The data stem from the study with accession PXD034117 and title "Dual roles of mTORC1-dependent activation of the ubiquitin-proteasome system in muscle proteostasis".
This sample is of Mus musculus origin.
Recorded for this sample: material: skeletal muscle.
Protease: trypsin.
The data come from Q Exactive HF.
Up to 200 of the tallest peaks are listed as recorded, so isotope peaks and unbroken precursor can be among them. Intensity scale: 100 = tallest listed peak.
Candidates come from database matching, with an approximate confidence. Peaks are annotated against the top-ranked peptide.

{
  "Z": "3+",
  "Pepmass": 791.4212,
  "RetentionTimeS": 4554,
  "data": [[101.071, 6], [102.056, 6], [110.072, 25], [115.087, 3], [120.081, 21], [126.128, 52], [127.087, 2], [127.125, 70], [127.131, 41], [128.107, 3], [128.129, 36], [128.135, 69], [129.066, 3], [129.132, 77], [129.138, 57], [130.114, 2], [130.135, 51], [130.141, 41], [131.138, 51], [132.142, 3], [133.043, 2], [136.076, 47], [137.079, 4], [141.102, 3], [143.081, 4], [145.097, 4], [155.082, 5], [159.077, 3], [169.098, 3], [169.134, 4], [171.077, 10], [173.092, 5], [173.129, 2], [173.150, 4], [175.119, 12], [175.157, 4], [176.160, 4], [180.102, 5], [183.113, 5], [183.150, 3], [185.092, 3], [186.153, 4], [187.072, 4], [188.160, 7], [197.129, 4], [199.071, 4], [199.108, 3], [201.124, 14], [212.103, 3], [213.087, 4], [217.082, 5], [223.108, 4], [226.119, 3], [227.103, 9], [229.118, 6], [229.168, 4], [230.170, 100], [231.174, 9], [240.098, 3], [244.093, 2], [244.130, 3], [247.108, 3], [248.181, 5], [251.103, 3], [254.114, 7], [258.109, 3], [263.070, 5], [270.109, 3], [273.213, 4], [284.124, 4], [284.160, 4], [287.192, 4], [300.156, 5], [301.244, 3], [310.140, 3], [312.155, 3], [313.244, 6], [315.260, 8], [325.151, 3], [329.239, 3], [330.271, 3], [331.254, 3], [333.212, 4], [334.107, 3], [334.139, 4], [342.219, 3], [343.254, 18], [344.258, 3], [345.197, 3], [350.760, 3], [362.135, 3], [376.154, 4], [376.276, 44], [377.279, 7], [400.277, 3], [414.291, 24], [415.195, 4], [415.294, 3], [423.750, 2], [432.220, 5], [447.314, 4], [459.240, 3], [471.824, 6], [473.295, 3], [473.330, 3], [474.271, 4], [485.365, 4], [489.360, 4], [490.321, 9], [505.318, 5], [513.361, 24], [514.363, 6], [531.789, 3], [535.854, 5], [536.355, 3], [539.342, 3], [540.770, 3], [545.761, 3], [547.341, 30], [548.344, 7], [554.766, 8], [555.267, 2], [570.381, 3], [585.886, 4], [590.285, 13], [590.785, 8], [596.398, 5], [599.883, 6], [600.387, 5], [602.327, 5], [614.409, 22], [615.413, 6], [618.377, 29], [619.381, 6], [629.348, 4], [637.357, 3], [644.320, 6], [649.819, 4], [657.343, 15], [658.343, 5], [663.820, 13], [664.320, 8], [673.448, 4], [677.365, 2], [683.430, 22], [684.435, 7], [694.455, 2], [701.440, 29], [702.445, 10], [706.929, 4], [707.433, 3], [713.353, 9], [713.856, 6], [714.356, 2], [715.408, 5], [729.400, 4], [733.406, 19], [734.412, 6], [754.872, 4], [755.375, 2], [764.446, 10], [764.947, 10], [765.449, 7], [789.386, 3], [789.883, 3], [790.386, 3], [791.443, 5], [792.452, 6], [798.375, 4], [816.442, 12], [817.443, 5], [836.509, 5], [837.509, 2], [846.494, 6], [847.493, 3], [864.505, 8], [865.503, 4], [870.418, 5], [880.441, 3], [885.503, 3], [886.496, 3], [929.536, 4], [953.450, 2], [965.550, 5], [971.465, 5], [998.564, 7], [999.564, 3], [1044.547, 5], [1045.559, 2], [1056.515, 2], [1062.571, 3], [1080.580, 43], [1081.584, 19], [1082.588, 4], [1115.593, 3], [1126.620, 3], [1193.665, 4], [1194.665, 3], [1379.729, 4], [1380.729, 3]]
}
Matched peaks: 376.276 (y1), 490.321 (y2), 547.341 (y3), 618.377 (y4), 733.406 (y5), 880.441 (y6), 754.872 (y12^2), 343.254 (b1), 414.291 (b2), 513.361 (b3), 614.409 (b4), 701.440 (b5), 864.505 (b6), 965.550 (b7), 1080.580 (b8), 1193.665 (b9), 1379.729 (b11), 473.295 (y2-NH3), 816.442 (y6-CH4SO), 1115.593 (y9-CH4SO), 971.465 (y16-NH3^2), 596.398 (b4-H2O), 683.430 (b5-H2O), 846.494 (b6-H2O), 1062.571 (b8-H2O), 315.260 (a1), 485.365 (a3), 673.448 (a5), 836.509 (a6), 101.071 (int AG-CO), 129.066 (int AG), 159.077 (int AD-CO), 173.129 (int VT-CO), 183.113 (int VT-H2O), 187.072 (int AD), 199.071 (int TD-H2O), 201.124 (int VT), 217.082 (int TD), 223.108 (int SY-CO), 229.118 (int DI), 244.093 (int DAG), 251.103 (int SY), 263.070 (int M(+15.99)D), 300.156 (int DIA), 334.107 (int M(+15.99)DA), 376.154 (int DLM(+15.99)), 136.076 (imm. Y), 230.170 (tag ion), 126.128 (tag reporter), 127.125 (tag reporter), 127.131 (tag reporter), 128.129 (tag reporter), 128.135 (tag reporter), 129.132 (tag reporter), 129.138 (tag reporter), 130.135 (tag reporter), 130.141 (tag reporter), 131.138 (tag reporter), 132.142 (tag reporter iso1), 137.079 (imm. Y iso1), 231.174 (tag ion iso1), 344.258 (b1 iso1), 377.279 (y1 iso1), 415.294 (b2 iso1), 514.363 (b3 iso1), 548.344 (y3 iso1), 615.413 (b4 iso1), 619.381 (y4 iso1), 684.435 (b5-H2O iso1), 702.445 (b5 iso1), 734.412 (y5 iso1), 755.375 (y12^2 iso1), 817.443 (y6-CH4SO iso1), 837.509 (a6 iso1), 847.493 (b6-H2O iso1), 865.503 (b6 iso1), 1081.584 (b8 iso1), 1082.588 (b8 iso2), 1194.665 (b9 iso1), 1380.729 (b11 iso1)
Matches:
1. (+229.16)-LAVTSYTDIADLM(+15.99)DAGNK(+229.16) [0.99]
PTMs: a TMT 6/10/11-plex tag on the N-terminus, oxidation on M13 and a TMT 6/10/11-plex tag on K18
Chemical formula: C97[13C]8H172N22[15N]2O35S
Protein: Kinesin-like protein KIF1B (Kif1b, Q60575)
Residues: 184-201
Residues whose order the peaks leave open: A10-D11